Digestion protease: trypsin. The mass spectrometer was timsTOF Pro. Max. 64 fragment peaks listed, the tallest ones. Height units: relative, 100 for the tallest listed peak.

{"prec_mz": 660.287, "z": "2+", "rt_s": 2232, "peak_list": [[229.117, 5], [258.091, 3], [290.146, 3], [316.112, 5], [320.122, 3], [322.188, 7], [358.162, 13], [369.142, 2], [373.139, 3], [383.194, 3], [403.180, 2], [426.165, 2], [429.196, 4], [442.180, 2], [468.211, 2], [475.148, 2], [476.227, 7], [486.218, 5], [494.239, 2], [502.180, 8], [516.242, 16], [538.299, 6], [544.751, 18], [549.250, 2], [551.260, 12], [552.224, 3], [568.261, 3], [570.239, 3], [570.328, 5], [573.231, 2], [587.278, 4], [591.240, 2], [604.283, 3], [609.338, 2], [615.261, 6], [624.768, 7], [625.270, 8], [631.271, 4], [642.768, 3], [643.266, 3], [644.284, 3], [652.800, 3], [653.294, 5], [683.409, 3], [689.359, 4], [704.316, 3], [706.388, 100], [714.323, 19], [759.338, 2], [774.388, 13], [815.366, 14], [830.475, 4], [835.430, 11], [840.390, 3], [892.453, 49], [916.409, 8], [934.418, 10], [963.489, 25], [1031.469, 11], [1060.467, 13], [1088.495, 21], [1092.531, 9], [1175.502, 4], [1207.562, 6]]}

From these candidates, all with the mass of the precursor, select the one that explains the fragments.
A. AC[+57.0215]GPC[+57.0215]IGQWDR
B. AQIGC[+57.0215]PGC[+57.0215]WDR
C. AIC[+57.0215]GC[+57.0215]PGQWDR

The peptide is AC[+57.0215]GPC[+57.0215]IGQWDR (A). Matched b and y fragment ions: 10 for A, 3 for B and 4 for C.

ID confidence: 99%
Assigned peaks:
y2+ 290.146
y3+ 476.227
y8++ 516.242
y9++ 544.751
y4+ 604.283
y10++ 624.768
y10++ 13C 625.270
y5-NH3+ 644.284
y6+ 774.388
y7-H2O+ 916.409
y7+ 934.418
y8+ 1031.469
y9+ 1088.495